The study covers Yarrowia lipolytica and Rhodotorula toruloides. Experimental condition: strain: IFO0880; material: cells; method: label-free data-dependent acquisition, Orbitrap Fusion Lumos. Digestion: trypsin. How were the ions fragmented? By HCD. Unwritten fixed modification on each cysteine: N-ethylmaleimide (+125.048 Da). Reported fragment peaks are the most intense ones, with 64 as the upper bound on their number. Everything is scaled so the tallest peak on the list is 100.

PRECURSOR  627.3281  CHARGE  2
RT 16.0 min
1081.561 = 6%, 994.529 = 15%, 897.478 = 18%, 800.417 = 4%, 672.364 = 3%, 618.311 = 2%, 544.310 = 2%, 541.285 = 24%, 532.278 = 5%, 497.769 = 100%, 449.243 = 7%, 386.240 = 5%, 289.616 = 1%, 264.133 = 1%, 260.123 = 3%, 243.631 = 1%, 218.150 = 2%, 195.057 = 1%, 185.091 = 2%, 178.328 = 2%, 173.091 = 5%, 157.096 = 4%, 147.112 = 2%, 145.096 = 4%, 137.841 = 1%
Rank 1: TASPPQQSAPAAK (99%)
PTMs: none | Calculated monoisotopic mass: 1252.6412 Da | Error: +0.4 ppm | Matched intensity: 96% | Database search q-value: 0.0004 | Neutral mass: 1252.642 Da
Ion assignments: y1 +K 147.112 | y2 +A 218.150 | y4 +PA 386.240 | y6 +SA 544.310 | y7 +Q 672.364 | y8 +Q 800.417 | y9 +P 897.478 | y9^2 449.243 | y10 +P 994.529 | y10^2 497.769 | y11 +S 1081.561 | y11^2 541.285 | b2 +TA 173.091 | b3 +S 260.123 | y11-18^2 532.278 | a2 145.096 | SP-28 internal 157.096 | SP internal 185.091